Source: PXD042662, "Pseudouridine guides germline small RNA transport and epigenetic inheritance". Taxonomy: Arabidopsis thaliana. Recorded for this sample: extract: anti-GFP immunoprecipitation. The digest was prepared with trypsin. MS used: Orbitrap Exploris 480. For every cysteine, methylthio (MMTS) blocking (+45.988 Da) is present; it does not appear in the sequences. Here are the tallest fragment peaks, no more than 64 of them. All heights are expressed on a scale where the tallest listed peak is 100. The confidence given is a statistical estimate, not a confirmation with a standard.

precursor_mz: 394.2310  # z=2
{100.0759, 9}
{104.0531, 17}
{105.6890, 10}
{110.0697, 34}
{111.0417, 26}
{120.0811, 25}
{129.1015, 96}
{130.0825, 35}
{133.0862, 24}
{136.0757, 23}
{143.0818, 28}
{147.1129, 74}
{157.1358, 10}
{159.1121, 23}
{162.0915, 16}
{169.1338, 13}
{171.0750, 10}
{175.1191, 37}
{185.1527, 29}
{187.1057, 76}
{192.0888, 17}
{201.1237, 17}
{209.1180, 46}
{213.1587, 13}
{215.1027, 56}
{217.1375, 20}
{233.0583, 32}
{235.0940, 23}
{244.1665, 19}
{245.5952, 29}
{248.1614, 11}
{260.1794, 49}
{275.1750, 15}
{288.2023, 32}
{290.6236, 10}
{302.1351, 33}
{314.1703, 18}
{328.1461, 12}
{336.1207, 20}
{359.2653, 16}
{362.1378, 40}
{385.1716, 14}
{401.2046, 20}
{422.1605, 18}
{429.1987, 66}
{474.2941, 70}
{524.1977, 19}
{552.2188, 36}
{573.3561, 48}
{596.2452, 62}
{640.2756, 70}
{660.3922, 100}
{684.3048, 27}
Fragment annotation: 147.1129 is y(1); 359.2653 is y(3); 474.2941 is y(4); 573.3561 is y(5); 660.3922 is y(6); 215.1027 is b(2); 314.1703 is b(3); 429.1987 is b(4); 129.1015 is y(1)-H2O; 100.0759 is a(1); 187.1057 is a(2); 401.2046 is a(4); 302.1351 is SVD internal
Leading candidate: (+26.02)-TSVDVLK (high, 85%)
Mods: an acetaldehyde adduct on the N-terminus
Calculated mass: 786.4487 Da
Bonds covered: 5 of 6
Measured neutral mass: 786.447 Da